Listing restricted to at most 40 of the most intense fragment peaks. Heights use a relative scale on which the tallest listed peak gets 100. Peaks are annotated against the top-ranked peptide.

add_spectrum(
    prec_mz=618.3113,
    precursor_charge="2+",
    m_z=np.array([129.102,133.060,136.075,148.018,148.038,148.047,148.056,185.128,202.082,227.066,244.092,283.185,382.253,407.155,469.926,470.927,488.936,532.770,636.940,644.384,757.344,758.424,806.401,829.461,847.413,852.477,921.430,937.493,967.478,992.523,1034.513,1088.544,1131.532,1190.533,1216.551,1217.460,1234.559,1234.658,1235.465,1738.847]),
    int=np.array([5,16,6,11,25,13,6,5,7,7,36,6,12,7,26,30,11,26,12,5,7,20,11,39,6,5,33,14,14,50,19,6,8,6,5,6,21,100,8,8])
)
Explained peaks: 992.52 y8, 829.46 y7, 244.09 b2, 758.42 y6, 382.25 y3, 407.16 b3, 227.07 b2-NH3, 136.08 immonium Y, 283.19 y2, 644.38 y5
Assignment: DQYANYVVQK[+8.0142]
Posterior probability: 0.99
Formula: C49[13C]6H82N12[15N]2O18
Error: +0.6 ppm
Bonds covered: 6 of 9
Observed mass: 1234.608 Da

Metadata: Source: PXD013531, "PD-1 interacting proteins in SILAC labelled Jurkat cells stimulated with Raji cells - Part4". The analysed material came from Homo sapiens. Proteins were subjected to digestion with trypsin. These spectra were measured on Orbitrap Fusion Lumos. Where isotope peaks gave a fragment's charge, it was converted to its singly charged m/z.